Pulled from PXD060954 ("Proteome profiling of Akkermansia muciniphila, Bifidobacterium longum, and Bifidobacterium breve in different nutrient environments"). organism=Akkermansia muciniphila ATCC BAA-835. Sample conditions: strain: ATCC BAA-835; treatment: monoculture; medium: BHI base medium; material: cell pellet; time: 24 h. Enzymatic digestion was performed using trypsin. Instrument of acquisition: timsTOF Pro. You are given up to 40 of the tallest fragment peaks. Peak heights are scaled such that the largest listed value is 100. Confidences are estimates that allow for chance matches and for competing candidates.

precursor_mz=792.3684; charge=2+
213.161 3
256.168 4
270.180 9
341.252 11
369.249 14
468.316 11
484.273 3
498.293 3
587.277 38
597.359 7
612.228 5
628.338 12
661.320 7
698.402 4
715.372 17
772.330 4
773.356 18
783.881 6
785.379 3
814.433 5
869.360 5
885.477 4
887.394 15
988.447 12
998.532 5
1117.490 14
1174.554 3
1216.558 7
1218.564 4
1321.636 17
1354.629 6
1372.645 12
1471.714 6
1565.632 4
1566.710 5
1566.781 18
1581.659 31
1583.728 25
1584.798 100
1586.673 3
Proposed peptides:
* FDFN[Deamidated]SSAVSPDQLR (confident)
Modifications: deamidation on N4; Elemental formula: C69H102N18O25; Mass error: -2.6 ppm; Bond coverage: 7 of 13; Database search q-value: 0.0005; Organism: Akkermansia muciniphila; Precursor neutral mass: 1582.722 Da; Order taken from the database: F1-D2, N4-S5, P10-R14
Fragment ions: 1583.728 -> precursor; 1321.636 -> y12; 715.372 -> y6; 628.338 -> y5; 661.320 -> y12++; 869.360 -> b8; 612.228 -> b5; 814.433 -> y7; 885.477 -> y8; 1174.554 -> y11